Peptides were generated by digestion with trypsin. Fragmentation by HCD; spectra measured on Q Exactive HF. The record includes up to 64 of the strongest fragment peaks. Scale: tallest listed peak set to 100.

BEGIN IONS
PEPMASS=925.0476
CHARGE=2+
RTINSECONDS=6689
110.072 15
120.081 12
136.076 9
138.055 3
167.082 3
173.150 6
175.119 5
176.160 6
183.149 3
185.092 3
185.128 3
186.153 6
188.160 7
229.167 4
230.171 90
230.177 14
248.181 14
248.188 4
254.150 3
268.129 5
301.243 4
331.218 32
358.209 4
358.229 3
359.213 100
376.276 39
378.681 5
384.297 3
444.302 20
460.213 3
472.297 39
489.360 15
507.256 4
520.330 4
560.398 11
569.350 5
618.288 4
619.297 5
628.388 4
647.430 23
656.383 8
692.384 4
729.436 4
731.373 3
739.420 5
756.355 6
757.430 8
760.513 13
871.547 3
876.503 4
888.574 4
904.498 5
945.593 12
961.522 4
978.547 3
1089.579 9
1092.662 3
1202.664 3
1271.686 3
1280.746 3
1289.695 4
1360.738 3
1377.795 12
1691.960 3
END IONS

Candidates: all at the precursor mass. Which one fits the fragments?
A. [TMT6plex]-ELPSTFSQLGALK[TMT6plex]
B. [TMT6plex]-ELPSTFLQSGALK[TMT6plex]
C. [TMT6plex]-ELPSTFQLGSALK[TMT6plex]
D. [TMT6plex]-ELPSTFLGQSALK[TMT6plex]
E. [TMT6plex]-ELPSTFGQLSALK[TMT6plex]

The peptide is [TMT6plex]-ELPSTFGQLSALK[TMT6plex] (E). Ion types: b and y; matched: 15 for A, 15 for B, 17 for C, 17 for D and 21 for E.

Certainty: very strong
Assignments:
* 120.081 = imm F
* 167.082 = PS-H2O internal
* 185.092 = PS internal
* 185.128 = AL internal
* 230.171 = intact tag
* 331.218 = a1
* 359.213 = b1
* 376.276 = y1
* 444.302 = a2
* 472.297 = b2
* 489.360 = y2
* 560.398 = y3
* 569.350 = b3
* 618.288 = PSTFGQ internal
* 628.388 = a4
* 647.430 = y4
* 656.383 = b4
* 729.436 = a5
* 739.420 = b5-H2O
* 757.430 = b5
* 760.513 = y5
* 871.547 = y6-NH3
* 876.503 = a6
* 888.574 = y6
* 904.498 = b6
* 945.593 = y7
* 961.522 = b7
* 1089.579 = b8
* 1092.662 = y8
* 1202.664 = b9
* 1271.686 = b10-H2O
* 1280.746 = y10
* 1289.695 = b10
* 1360.738 = b11
* 1377.795 = y11